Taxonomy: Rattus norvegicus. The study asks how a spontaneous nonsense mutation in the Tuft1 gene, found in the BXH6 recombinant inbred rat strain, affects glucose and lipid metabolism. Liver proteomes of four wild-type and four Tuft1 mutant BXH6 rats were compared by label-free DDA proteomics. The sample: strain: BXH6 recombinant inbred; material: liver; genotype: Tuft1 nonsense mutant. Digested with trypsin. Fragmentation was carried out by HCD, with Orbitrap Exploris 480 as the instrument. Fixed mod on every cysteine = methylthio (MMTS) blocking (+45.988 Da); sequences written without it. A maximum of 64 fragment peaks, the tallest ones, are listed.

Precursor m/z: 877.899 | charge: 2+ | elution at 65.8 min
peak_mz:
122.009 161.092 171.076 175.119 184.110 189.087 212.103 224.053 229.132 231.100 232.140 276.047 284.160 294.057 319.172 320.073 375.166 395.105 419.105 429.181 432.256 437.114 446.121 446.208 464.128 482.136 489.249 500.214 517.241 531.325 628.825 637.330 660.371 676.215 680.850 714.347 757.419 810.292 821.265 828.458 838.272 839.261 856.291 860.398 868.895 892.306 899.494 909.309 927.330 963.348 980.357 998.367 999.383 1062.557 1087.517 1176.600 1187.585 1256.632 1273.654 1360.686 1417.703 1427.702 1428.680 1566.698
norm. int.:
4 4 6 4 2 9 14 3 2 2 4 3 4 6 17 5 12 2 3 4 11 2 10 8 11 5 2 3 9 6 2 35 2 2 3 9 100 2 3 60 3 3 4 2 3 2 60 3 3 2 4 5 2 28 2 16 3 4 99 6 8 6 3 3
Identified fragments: {"175.119": "y1 +R", "232.140": "y2 +G", "319.172": "y3 +S", "432.256": "y4 +I", "531.325": "y5 +V", "660.371": "y6 +E", "757.419": "y7 +P", "828.458": "y8 +A", "899.494": "y9 +A", "1062.557": "y10 +Y", "1176.600": "y11 +N", "1273.654": "y12 +P", "637.330": "y12++", "1360.686": "y13 +S", "680.850": "y13++", "1417.703": "y14 +G", "1566.698": "y15 +C", "189.087": "b2 +TS", "395.105": "b4 +CG", "482.136": "b5 +S", "856.291": "b8 +PNY", "927.330": "b9 +A", "998.367": "b10 +A", "1256.632": "y12-NH3", "171.076": "b2-H2O", "320.073": "b3-H2O", "464.128": "b5-H2O", "980.357": "b10-H2O", "161.092": "a2", "868.895": "prec-H2O++", "212.103": "int PN", "276.047": "int SCG-H2O", "294.057": "int SCG", "375.166": "int PNY", "517.241": "int PNYAA"}
Sequences that fit:
#1 TSCGSPNYAAPEVISGR: 99%
PTMs: only the fixed ones | Elemental formula: C72H115N21O26S2 | Bond coverage: 15 of 16 | Precursor neutral mass: 1753.783 Da | Residues the ladder does not order: T1-S2